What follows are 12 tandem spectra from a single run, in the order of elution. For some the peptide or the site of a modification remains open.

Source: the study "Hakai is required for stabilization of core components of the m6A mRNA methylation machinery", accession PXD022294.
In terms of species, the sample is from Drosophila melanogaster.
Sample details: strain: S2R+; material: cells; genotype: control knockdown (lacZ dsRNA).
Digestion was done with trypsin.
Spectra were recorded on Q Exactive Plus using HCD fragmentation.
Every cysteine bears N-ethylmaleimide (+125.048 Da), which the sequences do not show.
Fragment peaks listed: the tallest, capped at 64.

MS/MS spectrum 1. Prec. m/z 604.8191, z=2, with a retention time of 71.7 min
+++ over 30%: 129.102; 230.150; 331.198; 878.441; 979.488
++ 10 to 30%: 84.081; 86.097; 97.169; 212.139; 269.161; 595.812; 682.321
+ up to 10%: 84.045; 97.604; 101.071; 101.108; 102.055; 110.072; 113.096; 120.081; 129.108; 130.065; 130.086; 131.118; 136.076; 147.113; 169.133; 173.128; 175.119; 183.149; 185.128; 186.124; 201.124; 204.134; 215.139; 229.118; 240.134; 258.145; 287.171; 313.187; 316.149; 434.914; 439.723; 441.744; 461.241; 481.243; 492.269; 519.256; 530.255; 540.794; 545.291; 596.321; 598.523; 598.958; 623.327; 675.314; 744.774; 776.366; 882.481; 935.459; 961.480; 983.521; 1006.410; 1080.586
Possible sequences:
1. TKTPVYWEGK (prob. 99%)
Labelled peaks: 84.045 (E-H2O immonium), 84.081 (K-NH3 immonium), 101.108 (K immonium), 102.055 (E immonium), 129.102 (y1-H2O), 130.086 (y1-NH3), 136.076 (Y immonium), 147.113 (y1), 186.124 (y2-H2O), 204.134 (y2), 212.139 (b2-H2O), 230.150 (b2), 313.187 (b3-H2O), 316.149 (y3-NH3), 331.198 (b3), 439.723 (y7++), 461.241 (int TPVY), 481.243 (y8-H2O++), 519.256 (y4), 545.291 (y9-H2O++), 595.812 (p-H2O++), 675.314 (int PVYWE), 682.321 (y5), 878.441 (y7), 961.480 (y8-H2O), 979.488 (y8)

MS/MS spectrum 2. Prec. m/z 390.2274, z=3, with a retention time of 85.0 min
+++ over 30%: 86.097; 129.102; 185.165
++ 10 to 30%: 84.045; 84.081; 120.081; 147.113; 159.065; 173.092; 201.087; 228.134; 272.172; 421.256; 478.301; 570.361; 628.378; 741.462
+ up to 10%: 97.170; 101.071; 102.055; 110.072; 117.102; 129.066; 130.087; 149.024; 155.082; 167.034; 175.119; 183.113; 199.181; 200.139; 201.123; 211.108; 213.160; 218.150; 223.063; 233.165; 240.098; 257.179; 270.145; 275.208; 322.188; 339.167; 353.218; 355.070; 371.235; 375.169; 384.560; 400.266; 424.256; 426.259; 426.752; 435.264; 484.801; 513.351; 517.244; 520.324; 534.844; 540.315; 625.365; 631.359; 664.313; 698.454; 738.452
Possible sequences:
1. AEVQLDIKPR (prob. 99%)
Labelled peaks: 84.045 (E-H2O immonium), 84.081 (K-NH3 immonium), 86.097 (L/I immonium), 101.071 (Q immonium), 102.055 (E immonium), 173.092 (a2), 175.119 (y1), 201.087 (b2), 257.179 (y4++), 272.172 (y2), 371.235 (y6++), 400.266 (y3), 426.259 (y7-H2O++), 426.752 (y7-NH3++), 435.264 (y7++), 484.801 (y8++), 513.351 (y4), 540.315 (y9-H2O++), 628.378 (y5), 741.462 (y6)

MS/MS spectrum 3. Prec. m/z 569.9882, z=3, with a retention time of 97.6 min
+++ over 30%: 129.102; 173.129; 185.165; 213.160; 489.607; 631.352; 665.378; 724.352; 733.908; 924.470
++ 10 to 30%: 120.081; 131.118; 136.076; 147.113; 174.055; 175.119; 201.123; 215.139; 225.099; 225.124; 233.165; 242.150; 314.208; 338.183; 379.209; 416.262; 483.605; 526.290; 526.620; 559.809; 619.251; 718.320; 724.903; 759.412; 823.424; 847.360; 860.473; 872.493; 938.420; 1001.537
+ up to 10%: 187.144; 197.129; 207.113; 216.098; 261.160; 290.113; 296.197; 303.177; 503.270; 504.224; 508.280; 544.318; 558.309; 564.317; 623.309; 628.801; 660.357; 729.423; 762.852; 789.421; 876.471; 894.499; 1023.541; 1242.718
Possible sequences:
1. LQHSLKELQSQLQR (prob. 99%)
Labelled peaks: 175.119 (y1), 225.124 (b2-NH3), 242.150 (b2), 303.177 (y2), 338.183 (int HSL), 379.209 (b3), 416.262 (y3), 489.607 (y12+++), 544.318 (y4), 564.317 (p-NH3+++), 631.352 (y5), 665.378 (y11++), 724.903 (y12-H2O++), 733.908 (y12++), 759.412 (y6), 789.421 (y13-NH3++), 872.493 (y7), 1001.537 (y8), 1242.718 (y10)
Apparently also in the isolation window: LVTVTDM[Oxidation]LTK, 2+, precursor 568.81. Ions: 147.113 (y1), 213.160 (b2), 314.208 (b3), 508.280 (y4), 623.309 (y5), 724.352 (y6), 823.424 (y7), 924.470 (y8), 1023.541 (y9)

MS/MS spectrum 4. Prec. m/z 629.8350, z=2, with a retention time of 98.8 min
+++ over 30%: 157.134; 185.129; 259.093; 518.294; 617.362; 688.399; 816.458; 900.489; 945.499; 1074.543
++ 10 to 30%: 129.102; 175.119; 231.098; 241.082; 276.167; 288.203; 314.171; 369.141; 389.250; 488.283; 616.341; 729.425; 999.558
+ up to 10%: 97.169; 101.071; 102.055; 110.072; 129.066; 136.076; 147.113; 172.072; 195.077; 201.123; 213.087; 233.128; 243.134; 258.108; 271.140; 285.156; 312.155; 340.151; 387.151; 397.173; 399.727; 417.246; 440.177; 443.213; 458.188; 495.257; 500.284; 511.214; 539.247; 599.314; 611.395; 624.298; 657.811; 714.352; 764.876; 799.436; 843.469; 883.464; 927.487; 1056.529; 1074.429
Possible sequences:
1. AIEEQAVELTR (prob. 99%)
Labelled peaks: 101.071 (Q immonium), 102.055 (E immonium), 157.134 (a2), 175.119 (y1), 185.129 (b2), 231.098 (int EE-CO), 241.082 (int EE-H2O), 243.134 (int IE), 258.108 (int EQ), 259.093 (int EE), 276.167 (y2), 314.171 (b3), 369.141 (int EEQ-H2O), 387.151 (int EEQ), 389.250 (y3), 399.727 (y7-H2O++), 443.213 (b4), 458.188 (int EEQA), 500.284 (y4-H2O), 518.294 (y4), 617.362 (y5), 624.298 (b6-H2O), 688.399 (y6), 799.436 (y7-NH3), 816.458 (y7), 927.487 (y8-H2O), 945.499 (y8), 1056.529 (y9-H2O), 1074.543 (y9)

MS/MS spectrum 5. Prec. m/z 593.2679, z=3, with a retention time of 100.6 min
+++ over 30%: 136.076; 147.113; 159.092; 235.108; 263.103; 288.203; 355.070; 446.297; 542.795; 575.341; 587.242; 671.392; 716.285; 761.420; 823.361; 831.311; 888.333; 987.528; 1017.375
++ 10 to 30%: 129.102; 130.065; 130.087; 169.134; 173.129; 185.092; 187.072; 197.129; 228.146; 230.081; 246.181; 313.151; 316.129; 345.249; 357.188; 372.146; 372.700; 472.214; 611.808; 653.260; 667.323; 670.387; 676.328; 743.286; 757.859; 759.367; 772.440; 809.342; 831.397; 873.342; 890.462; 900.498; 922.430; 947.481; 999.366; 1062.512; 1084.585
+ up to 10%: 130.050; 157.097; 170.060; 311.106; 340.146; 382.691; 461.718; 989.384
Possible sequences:
1. RAEDDEDGEWETVVK (prob. 99%)
Labelled peaks: 129.102 (y1-H2O), 130.087 (y1-NH3), 147.113 (y1), 159.092 (W immonium), 173.129 (y3++), 187.072 (int GE), 228.146 (b2), 246.181 (y2), 316.129 (int EW), 345.249 (y3), 357.188 (b3), 372.700 (y6-NH3++), 446.297 (y4), 472.214 (b4), 575.341 (y5), 587.242 (b5), 716.285 (b6), 761.420 (y6), 831.311 (b7), 888.333 (b8), 890.462 (y7), 947.481 (y8), 989.384 (a9), 999.366 (b9-H2O), 1017.375 (b9), 1062.512 (y9)

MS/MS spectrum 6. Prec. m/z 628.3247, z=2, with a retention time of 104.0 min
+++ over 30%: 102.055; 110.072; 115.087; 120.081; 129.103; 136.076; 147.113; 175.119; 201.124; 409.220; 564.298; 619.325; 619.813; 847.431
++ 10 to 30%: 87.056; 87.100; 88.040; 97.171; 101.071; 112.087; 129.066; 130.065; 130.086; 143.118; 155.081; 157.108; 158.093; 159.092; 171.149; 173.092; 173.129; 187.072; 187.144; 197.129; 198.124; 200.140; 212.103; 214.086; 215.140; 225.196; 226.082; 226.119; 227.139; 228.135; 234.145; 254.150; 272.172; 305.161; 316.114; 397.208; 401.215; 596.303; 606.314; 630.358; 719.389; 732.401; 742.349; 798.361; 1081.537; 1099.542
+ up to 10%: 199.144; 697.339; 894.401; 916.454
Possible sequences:
1. RVTVFEDSFR (prob. 90%)
Labelled peaks: 88.040 (D immonium), 102.055 (E immonium), 112.087 (R-NH3 immonium), 120.081 (F immonium), 157.108 (y1-H2O), 158.093 (y1-NH3), 175.119 (y1), 305.161 (y2-NH3), 409.220 (y3), 619.325 (p-H2O++), 619.813 (p-NH3++), 732.401 (b6), 847.431 (b7), 916.454 (b8-H2O), 1081.537 (b9), 1099.542 (y9)

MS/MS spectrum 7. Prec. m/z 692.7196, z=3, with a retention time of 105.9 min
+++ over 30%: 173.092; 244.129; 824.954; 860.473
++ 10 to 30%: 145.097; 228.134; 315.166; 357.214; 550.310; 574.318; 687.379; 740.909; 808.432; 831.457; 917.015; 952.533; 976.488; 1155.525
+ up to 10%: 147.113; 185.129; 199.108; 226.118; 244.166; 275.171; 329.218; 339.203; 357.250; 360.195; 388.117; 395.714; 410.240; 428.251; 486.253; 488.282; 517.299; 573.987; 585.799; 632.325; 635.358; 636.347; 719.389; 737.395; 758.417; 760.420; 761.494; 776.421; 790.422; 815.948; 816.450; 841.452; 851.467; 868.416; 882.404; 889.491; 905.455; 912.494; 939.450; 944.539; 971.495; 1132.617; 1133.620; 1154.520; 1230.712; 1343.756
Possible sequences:
1. TAALAPAHNTALLAKDELQK (prob. 99%)
Labelled peaks: 145.097 (a2), 147.113 (y1), 173.092 (b2), 185.129 (int AL), 226.118 (b3-H2O), 244.129 (b3), 275.171 (y2), 315.166 (int AKD), 329.218 (a4), 339.203 (b4-H2O), 357.214 (b4), 410.240 (b5-H2O), 428.251 (b5), 486.253 (int KDEL), 517.299 (y4), 632.325 (y5), 635.358 (y18+++), 740.909 (y13++), 760.420 (y6), 776.421 (y14++), 815.948 (y15-H2O++), 816.450 (y15-H2O++ 13C), 824.954 (y15++), 831.457 (y7), 851.467 (y16-H2O++), 860.473 (y16++), 917.015 (y17++), 944.539 (y8), 952.533 (y18++), 1132.617 (b12), 1133.620 (b12 13C), 1343.756 (y12)
Apparently also in the isolation window: HGLVGTATAYQAM[Oxidation]AAQAAAQK, 3+, precursor 692.35. Ions: 488.282 (y5), 636.347 (b7), 687.379 (y7), 737.395 (b8), 758.417 (y8), 808.432 (b9), 905.455 (y9), 971.495 (b10), 976.488 (y10)

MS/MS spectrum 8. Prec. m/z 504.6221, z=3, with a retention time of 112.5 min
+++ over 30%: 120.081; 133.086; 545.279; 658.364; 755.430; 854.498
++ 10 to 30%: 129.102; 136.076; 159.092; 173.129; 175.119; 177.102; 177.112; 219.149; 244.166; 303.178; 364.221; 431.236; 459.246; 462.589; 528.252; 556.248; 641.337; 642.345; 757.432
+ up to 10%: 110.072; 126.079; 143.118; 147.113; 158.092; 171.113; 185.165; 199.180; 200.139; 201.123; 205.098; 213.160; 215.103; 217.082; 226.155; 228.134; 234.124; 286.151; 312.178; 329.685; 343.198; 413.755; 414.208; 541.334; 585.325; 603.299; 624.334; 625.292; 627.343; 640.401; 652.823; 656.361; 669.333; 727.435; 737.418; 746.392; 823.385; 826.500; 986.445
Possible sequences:
1. VDKLEGLVLNQQR (prob. 99%)
Labelled peaks: 143.118 (int GL-CO), 158.092 (y1-NH3), 171.113 (int GL), 175.119 (y1), 185.165 (int LV-CO), 200.139 (int LN-CO), 213.160 (int LV), 215.103 (b2), 228.134 (int LN), 286.151 (y2-NH3), 303.178 (y2), 329.685 (y5++), 343.198 (b3), 414.208 (y3-NH3), 431.236 (y3), 528.252 (y4-NH3), 545.279 (y4), 585.325 (b5), 624.334 (b6-H2O), 641.337 (y5-NH3), 642.345 (b6), 658.364 (y5), 727.435 (a7), 737.418 (b7-H2O), 755.430 (b7), 757.432 (y6), 826.500 (a8), 854.498 (b8)

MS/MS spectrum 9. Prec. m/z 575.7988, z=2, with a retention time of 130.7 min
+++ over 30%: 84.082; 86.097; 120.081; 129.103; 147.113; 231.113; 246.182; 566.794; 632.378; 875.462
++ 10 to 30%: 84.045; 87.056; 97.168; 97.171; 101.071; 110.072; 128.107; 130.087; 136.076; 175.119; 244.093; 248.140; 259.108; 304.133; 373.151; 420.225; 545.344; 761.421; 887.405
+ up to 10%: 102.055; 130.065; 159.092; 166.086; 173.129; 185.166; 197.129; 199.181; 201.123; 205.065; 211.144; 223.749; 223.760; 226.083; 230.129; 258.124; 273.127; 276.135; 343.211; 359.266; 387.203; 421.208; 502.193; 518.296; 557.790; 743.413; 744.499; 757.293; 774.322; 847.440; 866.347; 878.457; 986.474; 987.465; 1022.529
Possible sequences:
1. QFNESWLVK (prob. 99%)
Labelled peaks: 84.045 (E-H2O immonium), 84.082 (K-NH3 immonium), 86.097 (L/I immonium), 87.056 (N immonium), 101.071 (a1), 102.055 (E immonium), 120.081 (F immonium), 129.103 (y1-H2O), 130.087 (y1-NH3), 147.113 (y1), 159.092 (W immonium), 226.083 (int NE-H2O), 244.093 (int NE), 246.182 (y2), 248.140 (a2), 258.124 (b2-H2O), 259.108 (b2-NH3), 276.135 (b2), 359.266 (y3), 373.151 (b3-NH3), 387.203 (int SWL), 502.193 (b4-NH3), 545.344 (y4), 566.794 (p-H2O++), 632.378 (y5), 743.413 (y6-H2O), 761.421 (y6), 774.322 (b6-H2O), 875.462 (y7), 887.405 (b7-H2O), 986.474 (b8-H2O), 987.465 (b8-NH3), 1022.529 (y8)

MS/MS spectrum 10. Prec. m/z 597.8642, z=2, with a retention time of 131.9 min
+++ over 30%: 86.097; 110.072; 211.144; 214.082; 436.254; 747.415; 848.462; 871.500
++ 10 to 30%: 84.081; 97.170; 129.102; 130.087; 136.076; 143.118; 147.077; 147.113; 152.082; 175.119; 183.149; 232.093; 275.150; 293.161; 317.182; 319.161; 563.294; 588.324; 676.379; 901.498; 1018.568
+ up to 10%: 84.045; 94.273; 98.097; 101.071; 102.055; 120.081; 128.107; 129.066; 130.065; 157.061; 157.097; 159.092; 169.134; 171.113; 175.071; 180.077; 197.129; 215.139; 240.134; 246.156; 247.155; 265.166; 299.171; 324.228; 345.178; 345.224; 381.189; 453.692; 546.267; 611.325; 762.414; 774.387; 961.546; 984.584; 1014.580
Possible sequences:
1. IPIPSAQVTLR (prob. 90%)
Labelled peaks: 84.045 (Q-NH3 immonium), 86.097 (L/I immonium), 101.071 (Q immonium), 175.119 (y1), 183.149 (a2), 211.144 (b2), 299.171 (int AQV), 324.228 (b3), 436.254 (y8++), 871.500 (y8), 984.584 (y9)

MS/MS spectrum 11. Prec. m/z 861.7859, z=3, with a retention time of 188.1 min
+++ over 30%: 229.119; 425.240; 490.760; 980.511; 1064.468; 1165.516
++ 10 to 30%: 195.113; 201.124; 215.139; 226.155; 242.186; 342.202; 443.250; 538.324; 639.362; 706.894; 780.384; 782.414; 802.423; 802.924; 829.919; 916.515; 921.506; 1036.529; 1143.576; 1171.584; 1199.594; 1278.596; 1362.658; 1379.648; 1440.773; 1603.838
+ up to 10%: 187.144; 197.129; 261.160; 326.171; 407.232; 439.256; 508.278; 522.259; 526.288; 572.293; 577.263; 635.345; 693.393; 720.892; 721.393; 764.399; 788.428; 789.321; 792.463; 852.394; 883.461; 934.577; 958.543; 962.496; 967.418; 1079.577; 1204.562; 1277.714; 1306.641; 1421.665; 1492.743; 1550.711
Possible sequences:
1. LKPKPEIQVEDYYPTFLDM[Oxidation]LK (prob. 99%)
Labelled peaks: 242.186 (b2), 407.232 (y3), 490.760 (y8++), 522.259 (y4), 572.293 (y9++), 635.345 (y5), 639.362 (b11++), 693.393 (int PKPEIQ), 720.892 (b12++), 721.393 (b12++ 13C), 764.399 (y6-H2O), 782.414 (y6), 802.423 (b13++), 802.924 (b13++ 13C), 883.461 (y7), 916.515 (y8-CH4SO), 934.577 (b8), 962.496 (y8-H2O), 980.511 (y8), 1079.577 (y9-CH4SO), 1143.576 (y9), 1171.584 (y19++), 1277.714 (b11), 1306.641 (y10), 1421.665 (y11), 1440.773 (b12), 1550.711 (y12), 1603.838 (b13)
Apparently also in the isolation window: VELTITPDFQWDEK, 2+, precursor 860.92. Ions: 229.119 (b2), 342.202 (b3), 443.250 (b4), 577.263 (y4), 852.394 (y6), 967.418 (y7), 1064.468 (y8), 1165.516 (y9), 1278.596 (y10), 1379.648 (y11), 1492.743 (y12)

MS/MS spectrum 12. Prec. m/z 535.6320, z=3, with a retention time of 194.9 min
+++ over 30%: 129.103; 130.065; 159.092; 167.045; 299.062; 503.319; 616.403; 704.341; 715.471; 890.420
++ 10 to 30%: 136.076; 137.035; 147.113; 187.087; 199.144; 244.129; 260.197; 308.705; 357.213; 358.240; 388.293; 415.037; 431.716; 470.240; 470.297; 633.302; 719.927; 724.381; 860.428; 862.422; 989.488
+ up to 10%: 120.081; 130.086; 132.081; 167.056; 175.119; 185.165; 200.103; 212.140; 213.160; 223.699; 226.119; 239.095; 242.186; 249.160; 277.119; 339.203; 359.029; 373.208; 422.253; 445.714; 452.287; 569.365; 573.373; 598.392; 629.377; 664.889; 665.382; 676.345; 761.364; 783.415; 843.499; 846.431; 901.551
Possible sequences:
1. KPDFRDMVDIKIK (prob. 60%)
2. KPDFRDMDVIKIK (prob. 10%)
3. something unlisted (prob. 30%)
Labelled peaks for the leading candidate: 120.081 (F immonium), 129.103 (y1-H2O), 130.086 (y1-NH3), 147.113 (y1), 242.186 (y2-H2O), 260.197 (y2), 308.705 (y5++), 357.213 (int DIK), 358.240 (y6++), 388.293 (y3), 445.714 (b7++), 470.240 (b4-H2O), 470.297 (int DIKI), 598.392 (y5-H2O), 616.403 (y5), 715.471 (y6), 862.422 (a7), 890.420 (b7), 989.488 (b8)